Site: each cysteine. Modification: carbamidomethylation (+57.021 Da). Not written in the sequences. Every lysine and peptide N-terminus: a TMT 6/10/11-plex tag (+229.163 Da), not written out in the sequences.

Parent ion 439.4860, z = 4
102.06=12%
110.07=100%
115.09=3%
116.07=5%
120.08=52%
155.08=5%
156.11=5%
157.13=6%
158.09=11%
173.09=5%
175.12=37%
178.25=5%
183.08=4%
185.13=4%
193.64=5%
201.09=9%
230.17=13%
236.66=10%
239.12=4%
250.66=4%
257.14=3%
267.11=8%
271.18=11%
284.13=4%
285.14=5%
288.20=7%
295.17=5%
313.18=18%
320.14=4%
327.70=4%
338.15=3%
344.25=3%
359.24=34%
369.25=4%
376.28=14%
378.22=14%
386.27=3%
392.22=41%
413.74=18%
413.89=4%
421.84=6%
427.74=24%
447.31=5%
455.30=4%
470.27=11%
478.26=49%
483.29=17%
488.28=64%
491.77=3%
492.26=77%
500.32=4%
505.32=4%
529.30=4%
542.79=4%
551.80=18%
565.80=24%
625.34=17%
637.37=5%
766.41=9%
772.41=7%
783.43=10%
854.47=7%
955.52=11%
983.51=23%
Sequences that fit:
1) RNPGEAEFHQ(+0.98)ALR, 0.99
PTMs: deamidation on Q10 | Calculated mass: 1753.9063 Da | Error: +4.9 ppm | Backbone bonds with an ion: 11 of 12 | Residues the ladder does not order: P3-G4
Peaks accounted for: {"immonium E": 102.06, "immonium H": 110.07, "immonium F": 120.08, "internal PG": 155.08, "internal AL-28": 157.13, "y_1-17": 158.09, "internal EA-28": 173.09, "y_1": 175.12, "internal EA-18": 183.08, "internal AL": 185.13, "b_1(2+)": 193.64, "internal EA": 201.09, "whole tag": 230.17, "internal HQ(+0.98)-28": 239.12, "b_2(2+)": 250.66, "internal FH-28": 257.14, "internal HQ(+0.98)": 267.11, "y_2-17": 271.18, "internal PGE": 284.13, "internal FH": 285.14, "y_2": 288.20, "y_5(2+)": 313.18, "b_4(2+)": 327.70, "internal HQ(+0.98)A": 338.15, "y_3": 359.24, "b_1": 386.27, "b_5(2+)": 392.22, "b_6(2+)": 427.74, "y_4-18": 470.27, "b_2-17": 483.29, "y_4": 488.28, "b_7(2+)": 492.26, "b_2": 500.32, "b_8(2+)": 565.80, "y_5": 625.34, "b_4-17": 637.37, "b_5-17": 766.41, "y_6": 772.41, "b_5": 783.43, "b_6": 854.47, "a_7": 955.52, "b_7": 983.51}

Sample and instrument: Material from Desulfitobacterium hafniense DCB-2 was analysed. Cleavage enzyme: trypsin. The measurements used Orbitrap Fusion Lumos as the mass spectrometer and HCD for fragmentation.